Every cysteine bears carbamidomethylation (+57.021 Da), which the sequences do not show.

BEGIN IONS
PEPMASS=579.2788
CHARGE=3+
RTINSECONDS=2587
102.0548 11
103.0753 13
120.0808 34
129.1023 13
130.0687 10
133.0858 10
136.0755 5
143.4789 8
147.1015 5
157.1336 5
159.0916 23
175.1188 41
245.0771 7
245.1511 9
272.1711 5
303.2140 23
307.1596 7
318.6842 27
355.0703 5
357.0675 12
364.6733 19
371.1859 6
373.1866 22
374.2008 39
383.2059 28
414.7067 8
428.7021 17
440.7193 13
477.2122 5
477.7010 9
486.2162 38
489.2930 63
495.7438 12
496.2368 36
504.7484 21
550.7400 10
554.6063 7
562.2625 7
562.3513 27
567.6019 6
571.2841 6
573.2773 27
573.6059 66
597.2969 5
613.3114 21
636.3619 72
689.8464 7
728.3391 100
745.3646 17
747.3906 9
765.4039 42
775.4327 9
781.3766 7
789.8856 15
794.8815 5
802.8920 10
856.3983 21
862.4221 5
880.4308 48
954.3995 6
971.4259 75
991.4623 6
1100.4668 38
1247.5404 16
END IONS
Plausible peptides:
1. [Delta:H(2)C(2)]-MGRIEDQDEFWKR (prob. 50%)
Peaks accounted for:
b6: 728.3391
b8: 971.4259
y4: 636.3619
parent-NH3^3: 573.6059
y3: 489.2930
y6: 880.4308
y5: 765.4039
y1: 175.1188
y5-H2O^2: 374.2008
b9: 1100.4668
b8^2: 486.2162
y7-NH3^2: 496.2368
F immonium: 120.0808
y5^2: 383.2059
parent-H2O^3: 573.2773
y4^2: 318.6842
y2: 303.2140
W immonium: 159.0916
y7^2: 504.7484
b5: 613.3114
b7: 856.3983
b6^2: 364.6733
b7^2: 428.7021
b10: 1247.5404
y12^2: 789.8856
y6^2: 440.7193
y7-H2O^2: 495.7438
E immonium: 102.0548
a1: 130.0687
b9^2: 550.7400
b8-NH3^2: 477.7010
y5-H2O: 747.3906
y3^2: 245.1511
y8^2: 562.2625
y12-NH3^2: 781.3766
internal ED: 245.0771
b5^2: 307.1596
b3: 371.1859
b8-NH3: 954.3995
y7-NH3: 991.4623
y6-H2O: 862.4221
b8-H2O^2: 477.2122

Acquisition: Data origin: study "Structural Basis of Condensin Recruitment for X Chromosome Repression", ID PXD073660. Material from Caenorhabditis elegans was analysed. Digestion enzyme: trypsin. What were the spectra measured on? Orbitrap Ascend.